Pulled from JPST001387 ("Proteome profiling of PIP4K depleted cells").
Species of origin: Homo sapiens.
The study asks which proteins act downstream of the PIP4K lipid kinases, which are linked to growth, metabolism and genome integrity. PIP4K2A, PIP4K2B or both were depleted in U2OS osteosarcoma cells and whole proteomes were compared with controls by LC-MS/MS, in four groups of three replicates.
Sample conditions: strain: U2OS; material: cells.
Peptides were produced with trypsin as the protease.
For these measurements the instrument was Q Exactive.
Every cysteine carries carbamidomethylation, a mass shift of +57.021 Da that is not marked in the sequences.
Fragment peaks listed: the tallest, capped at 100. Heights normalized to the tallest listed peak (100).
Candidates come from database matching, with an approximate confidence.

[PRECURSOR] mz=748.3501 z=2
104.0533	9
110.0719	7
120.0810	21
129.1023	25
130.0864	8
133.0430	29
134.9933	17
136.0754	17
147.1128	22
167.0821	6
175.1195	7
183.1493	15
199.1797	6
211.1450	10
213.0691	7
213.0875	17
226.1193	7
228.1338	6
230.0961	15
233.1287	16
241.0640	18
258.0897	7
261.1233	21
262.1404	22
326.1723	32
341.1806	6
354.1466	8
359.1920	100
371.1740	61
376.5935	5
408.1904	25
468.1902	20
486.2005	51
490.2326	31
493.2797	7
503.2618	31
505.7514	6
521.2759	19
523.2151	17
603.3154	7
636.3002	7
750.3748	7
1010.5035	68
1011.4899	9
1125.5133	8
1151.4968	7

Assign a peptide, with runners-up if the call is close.
CPLDPYFIMPDK, probability 99%

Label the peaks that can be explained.
Imm-M at 104.05 | Imm-F at 120.08 | y1-H2O at 129.10 | y1-NH3 at 130.09 | a1 at 133.04 | Imm-Y at 136.08 | y1 at 147.11 | internal-PL-CO at 183.15 | internal-PL at 211.15 | internal-DP at 213.09 | a2 at 230.10 | internal-PY-CO at 233.13 | b2 at 258.09 | internal-PY at 261.12 | y2 at 262.14 | internal-PLD at 326.17 | y3-H2O at 341.18 | y3 at 359.19 | b3 at 371.17 | internal-PYF at 408.19 | b4-H2O at 468.19 | b4 at 486.20 | y4 at 490.23 | y8(2+) at 505.75 | internal-PYFI at 521.28 | internal-DPYF at 523.22 | y5 at 603.32 | y6 at 750.37 | y8 at 1010.50 | y9 at 1125.51

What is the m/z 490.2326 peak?
That's y4 at m/z 490.2326, in other words the last 4 residues (MPDK), charge 1+.

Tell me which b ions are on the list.
b2, b3 and b4.

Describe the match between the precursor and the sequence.
Error -2.0 ppm vs. calculated m/z 748.3516.